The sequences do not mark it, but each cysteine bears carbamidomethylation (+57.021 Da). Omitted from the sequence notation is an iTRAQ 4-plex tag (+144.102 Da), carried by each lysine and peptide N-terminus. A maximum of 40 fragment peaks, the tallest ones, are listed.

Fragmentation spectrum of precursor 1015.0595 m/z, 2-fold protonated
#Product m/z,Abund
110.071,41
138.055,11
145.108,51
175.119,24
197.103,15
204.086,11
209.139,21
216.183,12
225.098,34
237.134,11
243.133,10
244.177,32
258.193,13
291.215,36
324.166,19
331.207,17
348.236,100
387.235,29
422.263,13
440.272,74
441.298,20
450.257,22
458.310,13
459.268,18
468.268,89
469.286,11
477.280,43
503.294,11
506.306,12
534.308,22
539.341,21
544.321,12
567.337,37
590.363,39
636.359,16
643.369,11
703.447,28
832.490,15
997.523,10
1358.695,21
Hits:
- VSHVSTGGGASLELLEGK (prob. 0.99)
Mods: only the fixed ones
Formula: C82[13C]6H149N23[15N]2O29
Bond coverage: 11 of 17
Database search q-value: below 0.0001
Neutral mass: 2028.104 Da
Order not fixed by the main ion series: S5-A10, S11-L12
Fragment annotation: 348.24 [y2], 468.27 [b3], 440.27 [a3], 145.11 [cleaved tag], 477.28 [y3], 110.07 [immonium H], 590.36 [y4], 567.34 [b4], 291.22 [y1], 225.10 [int(SH)], 244.18 [b1], 703.45 [y5], 450.26 [b3-H2O], 209.14 [int(HV-CO)], 539.34 [a4], 324.17 [int(SHV)], 459.27 [y3-H2O], 331.21 [b2], 636.36 [b5-H2O], 832.49 [y6], 197.10 [int(SH-CO)], 216.18 [a1], 237.13 [int(HV)], 997.52 [b10], 243.13 [int(LE)]

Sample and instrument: The sample comes from Mus musculus. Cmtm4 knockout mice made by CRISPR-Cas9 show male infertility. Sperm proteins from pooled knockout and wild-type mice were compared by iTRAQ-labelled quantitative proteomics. Experimental condition: material: sperm; itraq mix: Cmtm4 knockout and wild type. Proteins were proteolysed with trypsin. MS/MS acquired on Q Exactive.